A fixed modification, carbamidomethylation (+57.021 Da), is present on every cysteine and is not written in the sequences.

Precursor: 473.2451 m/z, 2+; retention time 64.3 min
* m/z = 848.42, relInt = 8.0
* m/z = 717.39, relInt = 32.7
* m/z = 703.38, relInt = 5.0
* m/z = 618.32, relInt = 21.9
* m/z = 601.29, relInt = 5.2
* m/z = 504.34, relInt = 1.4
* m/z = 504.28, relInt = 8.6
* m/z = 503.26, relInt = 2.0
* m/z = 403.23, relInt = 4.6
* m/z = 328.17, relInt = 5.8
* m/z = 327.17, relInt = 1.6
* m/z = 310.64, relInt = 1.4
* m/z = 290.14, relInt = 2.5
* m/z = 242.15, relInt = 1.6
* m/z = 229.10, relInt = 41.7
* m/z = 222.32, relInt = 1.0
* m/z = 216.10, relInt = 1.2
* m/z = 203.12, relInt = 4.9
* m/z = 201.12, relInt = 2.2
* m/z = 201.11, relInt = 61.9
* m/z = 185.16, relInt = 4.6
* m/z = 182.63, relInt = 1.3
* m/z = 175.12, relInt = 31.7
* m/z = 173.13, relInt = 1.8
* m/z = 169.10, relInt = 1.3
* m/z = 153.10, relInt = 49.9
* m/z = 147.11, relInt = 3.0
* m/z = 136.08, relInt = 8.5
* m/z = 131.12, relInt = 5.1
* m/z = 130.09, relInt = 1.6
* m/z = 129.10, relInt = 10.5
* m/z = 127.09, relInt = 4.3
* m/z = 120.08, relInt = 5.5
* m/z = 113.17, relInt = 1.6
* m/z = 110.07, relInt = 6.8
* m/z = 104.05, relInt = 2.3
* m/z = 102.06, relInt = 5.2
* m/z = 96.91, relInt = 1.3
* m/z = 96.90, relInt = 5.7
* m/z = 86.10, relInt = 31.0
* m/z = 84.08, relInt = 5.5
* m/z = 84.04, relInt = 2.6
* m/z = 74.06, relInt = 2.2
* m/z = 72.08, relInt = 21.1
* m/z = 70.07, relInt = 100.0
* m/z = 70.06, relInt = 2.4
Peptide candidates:
#1 PMVNTIDR 0.99
Modified residues: none | Formula: C39H68N12O13S | Calculated mass: 944.4750 Da | Matched intensity: 70% | Backbone bonds with an ion: 6 of 7 | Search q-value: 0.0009 | Neutral mass: 944.476 Da | Stretches of unproven order: P1-M2
Ion assignments:
mz,ion
70.07,immonium P
72.08,immonium V
74.06,immonium T
86.10,immonium L/I
104.05,immonium M
175.12,y1
201.11,a2
216.10,int NT
229.10,b2
290.14,y2
328.17,b3
403.23,y3
504.28,y4
601.29,y5-NH3
618.32,y5
717.39,y6

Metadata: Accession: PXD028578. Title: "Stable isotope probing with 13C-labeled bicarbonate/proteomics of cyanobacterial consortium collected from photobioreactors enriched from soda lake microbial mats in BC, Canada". Conditions of this sample: organism: cyanobacterial consortium (Candidatus Phormidium alkaliphilum with heterotrophic bacteria); material: cell pellet; treatment: 13C-bicarbonate (2% 13C); setting: stirred photobioreactor, 16:8 h light:dark. Proteolysis was carried out with trypsin. Mass spectrometer: Q Exactive. Fragmentation method: HCD.